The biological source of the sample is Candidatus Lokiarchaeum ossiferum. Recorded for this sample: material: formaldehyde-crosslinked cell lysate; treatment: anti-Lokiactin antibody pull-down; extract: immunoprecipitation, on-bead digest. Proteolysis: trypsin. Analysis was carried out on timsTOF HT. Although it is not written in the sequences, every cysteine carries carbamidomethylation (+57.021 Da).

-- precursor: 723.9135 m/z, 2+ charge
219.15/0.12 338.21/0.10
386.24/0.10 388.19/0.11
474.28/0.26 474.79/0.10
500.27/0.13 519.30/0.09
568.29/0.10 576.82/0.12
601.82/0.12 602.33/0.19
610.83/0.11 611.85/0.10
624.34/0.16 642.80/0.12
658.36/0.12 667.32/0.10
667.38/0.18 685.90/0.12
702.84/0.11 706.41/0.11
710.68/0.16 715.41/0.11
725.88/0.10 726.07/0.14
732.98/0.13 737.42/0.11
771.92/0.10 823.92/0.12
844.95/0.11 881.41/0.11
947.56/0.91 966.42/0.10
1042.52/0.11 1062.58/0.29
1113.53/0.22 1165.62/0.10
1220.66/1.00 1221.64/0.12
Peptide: LIGTDPLLQSYVK 99%
Formula: C67H111N15O20
Theoretical neutral mass: 1445.8130 Da
Mass error: -0.4 ppm
Matched intensity: 50%
Backbone bonds with an ion: 6 of 12
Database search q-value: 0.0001
Protein: beta-galactosidase (NEF87_002912, A0ABY6HW91)
Position in protein: 268-280
Residues the ladder does not order: G3-T4, P6-L7, Q9-K13
Labelled peaks: y8(2+) at 474.28 | b5 at 500.27 | y11-H2O(2+) at 601.82 | y11(2+) at 610.83 | y5 at 624.34 | y12(2+) at 667.38 | precursor-NH3(2+) at 715.41 | y6 at 737.42 | y8 at 947.56 | y9 at 1062.58 | y11 at 1220.66